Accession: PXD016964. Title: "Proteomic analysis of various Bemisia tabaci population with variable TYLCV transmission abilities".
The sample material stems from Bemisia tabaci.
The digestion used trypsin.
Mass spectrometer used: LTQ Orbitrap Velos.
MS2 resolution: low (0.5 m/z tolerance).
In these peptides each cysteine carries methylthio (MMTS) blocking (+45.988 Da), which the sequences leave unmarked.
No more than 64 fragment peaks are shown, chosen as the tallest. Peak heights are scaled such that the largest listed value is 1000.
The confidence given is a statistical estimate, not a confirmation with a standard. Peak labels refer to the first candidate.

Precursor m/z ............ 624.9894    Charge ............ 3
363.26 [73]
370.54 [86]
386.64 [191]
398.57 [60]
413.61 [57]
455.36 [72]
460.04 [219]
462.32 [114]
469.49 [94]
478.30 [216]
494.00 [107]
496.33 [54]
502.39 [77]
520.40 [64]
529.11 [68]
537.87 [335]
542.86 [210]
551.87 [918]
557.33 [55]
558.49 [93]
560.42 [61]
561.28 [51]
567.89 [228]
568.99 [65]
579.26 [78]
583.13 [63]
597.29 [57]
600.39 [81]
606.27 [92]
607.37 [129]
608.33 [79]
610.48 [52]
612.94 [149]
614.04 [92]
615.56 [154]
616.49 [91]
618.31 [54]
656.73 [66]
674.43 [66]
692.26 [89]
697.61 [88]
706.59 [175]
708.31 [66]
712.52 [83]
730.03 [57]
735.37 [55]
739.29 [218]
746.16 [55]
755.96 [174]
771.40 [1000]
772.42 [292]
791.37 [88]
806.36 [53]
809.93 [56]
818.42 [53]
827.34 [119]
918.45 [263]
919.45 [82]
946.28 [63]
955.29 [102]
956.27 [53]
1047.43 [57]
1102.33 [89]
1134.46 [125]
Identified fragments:
* 363.26 = y(3)+ +TDK
* 462.32 = y(4)+ +V
* 674.43 = y(6)+ +LV
* 771.40 = y(7)+ +P
* 918.45 = y(8)+ +F
* 460.04 = y(8)++
* 1047.43 = y(9)+ +E
* 1134.46 = y(10)+ +S
* 567.89 = y(10)++
* 606.27 = y(16)+++
* 583.13 = b(5)+
* 739.29 = b(7)+ +GV
* 413.61 = b(8)++ +S
* 955.29 = b(9)+ +E
* 478.30 = b(9)++
* 1102.33 = b(10)+ +F
* 551.87 = b(10)++
* 600.39 = b(11)++ +P
* 656.73 = b(12)++ +L
* 706.59 = b(13)++ +V
* 755.96 = b(14)++ +V
* 806.36 = b(15)++ +T
* 542.86 = b(10)-H2O++
* 772.42 = y(7)+ 13C
* 919.45 = y(8)+ 13C
* 956.27 = b(9)+ 13C
Possible sequences: {"GHM(+15.99)IQGVSEFPLVVTDK": "99%"}
Modified residues: oxidation on M3
Molecular formula: C83H133N21O26S
Theoretical neutral mass: 1871.9451 Da
Precursor mass error: +0.7 ppm
Cleavages seen: 11 of 16
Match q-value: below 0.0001